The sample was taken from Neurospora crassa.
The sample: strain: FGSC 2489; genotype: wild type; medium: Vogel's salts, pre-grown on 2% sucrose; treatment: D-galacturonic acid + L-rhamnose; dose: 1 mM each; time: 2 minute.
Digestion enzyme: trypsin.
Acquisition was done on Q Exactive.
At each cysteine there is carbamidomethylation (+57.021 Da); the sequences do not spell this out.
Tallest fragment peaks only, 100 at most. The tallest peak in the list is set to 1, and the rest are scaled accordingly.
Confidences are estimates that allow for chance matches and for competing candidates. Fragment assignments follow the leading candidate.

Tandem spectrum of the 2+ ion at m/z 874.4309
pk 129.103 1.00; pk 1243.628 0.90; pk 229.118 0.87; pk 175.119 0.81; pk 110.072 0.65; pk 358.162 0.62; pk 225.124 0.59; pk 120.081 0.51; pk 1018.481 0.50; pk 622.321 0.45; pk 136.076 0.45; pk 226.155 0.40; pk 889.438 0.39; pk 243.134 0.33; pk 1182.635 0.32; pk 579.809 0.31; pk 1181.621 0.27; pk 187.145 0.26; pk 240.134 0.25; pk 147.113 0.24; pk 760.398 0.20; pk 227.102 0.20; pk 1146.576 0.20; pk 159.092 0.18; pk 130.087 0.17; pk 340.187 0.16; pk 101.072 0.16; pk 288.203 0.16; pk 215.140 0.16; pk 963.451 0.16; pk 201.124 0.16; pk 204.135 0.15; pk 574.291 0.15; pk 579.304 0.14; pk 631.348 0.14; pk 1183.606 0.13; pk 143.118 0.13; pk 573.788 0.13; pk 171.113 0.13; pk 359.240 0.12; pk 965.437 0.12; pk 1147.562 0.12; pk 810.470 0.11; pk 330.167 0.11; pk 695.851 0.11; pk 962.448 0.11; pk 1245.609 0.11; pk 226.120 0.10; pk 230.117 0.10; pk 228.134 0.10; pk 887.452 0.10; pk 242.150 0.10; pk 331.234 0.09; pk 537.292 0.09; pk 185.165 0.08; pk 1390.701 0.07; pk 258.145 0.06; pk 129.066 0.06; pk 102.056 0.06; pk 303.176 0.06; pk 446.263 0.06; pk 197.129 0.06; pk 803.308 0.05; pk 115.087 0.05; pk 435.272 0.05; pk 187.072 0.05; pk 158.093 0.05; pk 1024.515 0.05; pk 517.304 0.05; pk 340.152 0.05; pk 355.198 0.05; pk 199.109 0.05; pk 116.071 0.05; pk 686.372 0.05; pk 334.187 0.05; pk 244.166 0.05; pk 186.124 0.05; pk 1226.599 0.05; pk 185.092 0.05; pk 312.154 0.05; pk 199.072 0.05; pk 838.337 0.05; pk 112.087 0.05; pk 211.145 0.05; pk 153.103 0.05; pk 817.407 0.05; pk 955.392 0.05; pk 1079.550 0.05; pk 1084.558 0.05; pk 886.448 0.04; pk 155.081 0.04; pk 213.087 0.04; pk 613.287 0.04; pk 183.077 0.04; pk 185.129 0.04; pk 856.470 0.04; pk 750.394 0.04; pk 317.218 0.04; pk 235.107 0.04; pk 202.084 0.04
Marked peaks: 175.119 y1, 303.176 y2, 517.304 y4, 631.348 y5, 760.398 y6, 889.438 y7, 1018.481 y8, 1146.576 y9, 573.788 y9^2+, 1243.628 y10, 622.321 y10^2+, 1390.701 y11, 695.851 y11^2+, 243.134 b2, 358.162 b3, 158.093 y1-NH3, 1226.599 y10-NH3, 225.124 b2-H2O, 340.152 b3-H2O, 102.056 a1, 215.140 a2, 330.167 a3, 355.198 PKE internal, 613.287 PKEEE internal, 101.072 imm Q, 112.087 imm R-NH3, 120.081 imm F, 574.291 y9^2+ isotope
Sequences that fit:
1. (+42.01)-SIDFPKEEENTIQR - very high, 99%
Mass error: +2.7 ppm | Bond coverage: 11 of 13 | Precursor neutral mass: 1746.847 Da